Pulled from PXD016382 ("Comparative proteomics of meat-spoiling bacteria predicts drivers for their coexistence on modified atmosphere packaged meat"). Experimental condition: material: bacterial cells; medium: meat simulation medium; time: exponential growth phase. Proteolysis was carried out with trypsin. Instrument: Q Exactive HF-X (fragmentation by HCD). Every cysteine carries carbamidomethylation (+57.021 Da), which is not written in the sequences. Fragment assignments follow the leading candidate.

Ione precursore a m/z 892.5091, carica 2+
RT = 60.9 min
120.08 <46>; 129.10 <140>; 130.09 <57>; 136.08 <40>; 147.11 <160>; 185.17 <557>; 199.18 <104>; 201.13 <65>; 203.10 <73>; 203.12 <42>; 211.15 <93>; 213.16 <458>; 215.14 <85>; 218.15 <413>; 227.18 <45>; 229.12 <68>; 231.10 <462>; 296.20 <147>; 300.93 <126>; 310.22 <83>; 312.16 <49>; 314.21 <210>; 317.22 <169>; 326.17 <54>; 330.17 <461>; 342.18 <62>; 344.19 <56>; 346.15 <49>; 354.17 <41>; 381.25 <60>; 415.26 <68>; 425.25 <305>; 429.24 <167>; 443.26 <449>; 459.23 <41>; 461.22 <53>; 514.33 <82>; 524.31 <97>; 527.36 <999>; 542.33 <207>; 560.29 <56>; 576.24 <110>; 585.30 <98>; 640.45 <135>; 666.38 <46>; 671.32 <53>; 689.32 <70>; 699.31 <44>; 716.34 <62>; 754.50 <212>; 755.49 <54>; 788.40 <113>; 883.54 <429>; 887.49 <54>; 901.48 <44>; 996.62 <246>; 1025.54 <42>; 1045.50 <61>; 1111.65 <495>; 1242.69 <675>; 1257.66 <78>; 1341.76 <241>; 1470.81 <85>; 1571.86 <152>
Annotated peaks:
- 129.10: y1-H2O
- 130.09: y1-NH3
- 147.11: y1
- 185.17: a2
- 201.13: y2-NH3
- 203.10: internal-TE-CO
- 211.15: internal-LP
- 213.16: b2
- 215.14: internal-IT
- 218.15: y2
- 229.12: internal-EV
- 231.10: internal-TE
- 296.20: b3-H2O
- 310.22: internal-PLV
- 312.16: internal-TEV-H2O
- 314.21: b3
- 317.22: y3
- 326.17: internal-ITE-H2O
- 330.17: internal-TEV
- 344.19: internal-ITE
- 346.15: internal-VMD
- 381.25: internal-PLVA
- 415.26: a4
- 425.25: b4-H2O
- 443.26: b4
- 461.22: internal-TEVM
- 514.33: a5
- 524.31: b5-H2O
- 527.36: y5
- 542.33: b5
- 640.45: y6
- 754.50: y7
- 788.40: b7
- 883.54: y8
- 901.48: b8
- 996.62: y9
- 1111.65: y10
- 1242.69: y11
- 1257.66: b11
- 1341.76: y12
- 1470.81: y13
- 1571.86: y14
Leading candidate: VITEVMDIENLPLVAK
Confidence: 99%
PTMs: none
Chemical formula: C80H138N18O25S
Precursor mass error: +13.2 ppm
Cleavages seen: 13 of 15
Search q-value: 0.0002
Species: Carnobacterium divergens